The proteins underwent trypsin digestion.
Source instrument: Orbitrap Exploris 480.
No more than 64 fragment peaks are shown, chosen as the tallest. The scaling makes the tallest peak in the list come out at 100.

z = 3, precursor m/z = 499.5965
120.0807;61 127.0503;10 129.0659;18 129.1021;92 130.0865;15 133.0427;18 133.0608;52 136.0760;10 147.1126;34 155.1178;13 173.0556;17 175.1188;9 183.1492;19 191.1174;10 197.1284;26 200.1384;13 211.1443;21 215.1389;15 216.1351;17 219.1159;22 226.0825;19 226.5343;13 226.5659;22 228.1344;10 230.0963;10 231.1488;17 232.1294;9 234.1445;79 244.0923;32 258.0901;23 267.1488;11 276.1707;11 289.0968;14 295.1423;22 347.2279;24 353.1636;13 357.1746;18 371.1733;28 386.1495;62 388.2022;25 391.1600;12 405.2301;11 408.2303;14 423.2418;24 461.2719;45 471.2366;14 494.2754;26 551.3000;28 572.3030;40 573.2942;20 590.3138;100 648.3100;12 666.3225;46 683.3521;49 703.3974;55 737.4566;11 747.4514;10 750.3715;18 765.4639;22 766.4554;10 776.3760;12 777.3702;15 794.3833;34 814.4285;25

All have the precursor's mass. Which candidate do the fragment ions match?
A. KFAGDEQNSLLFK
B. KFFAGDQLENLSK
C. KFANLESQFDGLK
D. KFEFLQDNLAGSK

B, i.e. KFFAGDQLENLSK. Matched b and y ion counts: 3 for A, 12 for B, 2 for C and 3 for D.

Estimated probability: 0.99
Ion assignments:
120.0807,immonium F
129.0659,int AG
129.1021,y1-18
130.0865,y1-17
147.1126,y1
173.0556,int GD
200.1384,int NL-28
216.1351,y2-18
228.1344,int NL
234.1445,y2
244.0923,int DQ
267.1488,b5-18^2
276.1707,b2
295.1423,int FF
347.2279,y3
357.1746,int DQL
391.1600,int FAGD
405.2301,b3-18
423.2418,b3
461.2719,y4
494.2754,b4
551.3000,b5
572.3030,y5-18
590.3138,y5
648.3100,b6-18
666.3225,b6
703.3974,y6
776.3760,b7-18
794.3833,b7
814.4285,y7-17